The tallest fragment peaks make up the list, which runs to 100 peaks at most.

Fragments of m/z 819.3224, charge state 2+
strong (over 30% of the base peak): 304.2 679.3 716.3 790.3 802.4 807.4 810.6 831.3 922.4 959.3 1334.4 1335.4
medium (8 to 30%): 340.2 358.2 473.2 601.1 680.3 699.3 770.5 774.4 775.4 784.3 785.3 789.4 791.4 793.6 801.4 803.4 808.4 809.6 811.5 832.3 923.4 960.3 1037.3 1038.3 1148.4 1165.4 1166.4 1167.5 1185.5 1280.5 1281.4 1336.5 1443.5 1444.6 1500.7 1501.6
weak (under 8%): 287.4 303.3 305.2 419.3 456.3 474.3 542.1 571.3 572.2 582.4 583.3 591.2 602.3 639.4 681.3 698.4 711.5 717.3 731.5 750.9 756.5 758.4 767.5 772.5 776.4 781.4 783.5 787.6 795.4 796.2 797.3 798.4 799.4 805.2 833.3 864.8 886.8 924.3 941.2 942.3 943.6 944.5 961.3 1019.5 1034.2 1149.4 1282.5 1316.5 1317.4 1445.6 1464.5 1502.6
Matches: {"HGYDQDDQPYDER": 0.99}
Mods: none | Chemical formula: C68H92N20O28 | Calculated monoisotopic mass: 1636.6390 Da | Share of listed intensity explained: 69% | Observed mass: 1636.630 Da | Order not shown by the fragments: E12-R13
Fragment matches: 304.2 is y2; 340.2 is b3-18; 358.2 is b3; 419.3 is y3; 473.2 is b4; 474.3 is b4 M+1; 582.4 is y4; 601.1 is b5; 602.3 is b5 M+1; 679.3 is y5; 680.3 is y5 M+1; 698.4 is b6-18; 699.3 is b6-17; 716.3 is b6; 717.3 is b6 M+1; 750.9 is y12^2; 789.4 is y6-18; 790.3 is y6-17; 791.4 is y6-17 M+1; 807.4 is y6; 808.4 is y6 M+1; 810.6 is p-18^2; 831.3 is b7; 832.3 is b7 M+1; 922.4 is y7; 923.4 is y7 M+1; 959.3 is b8; 960.3 is b8 M+1; 1019.5 is y8-18; 1037.3 is y8; 1038.3 is y8 M+1; 1148.4 is y9-17; 1149.4 is y9-17 M+1; 1165.4 is y9; 1166.4 is y9 M+1; 1280.5 is y10; 1281.4 is y10 M+1; 1316.5 is b11-18; 1334.4 is b11; 1335.4 is b11 M+1; 1443.5 is y11; 1444.6 is y11 M+1; 1500.7 is y12; 1501.6 is y12 M+1

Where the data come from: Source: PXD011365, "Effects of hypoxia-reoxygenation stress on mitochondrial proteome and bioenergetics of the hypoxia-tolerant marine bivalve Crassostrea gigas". In terms of species, the sample is from Magallana gigas. Experimental condition: material: gill mitochondria; extract: phosphoprotein-enriched mitochondrial proteins. Digestion enzyme: trypsin. Fragment m/z values are accurate only to about 0.5.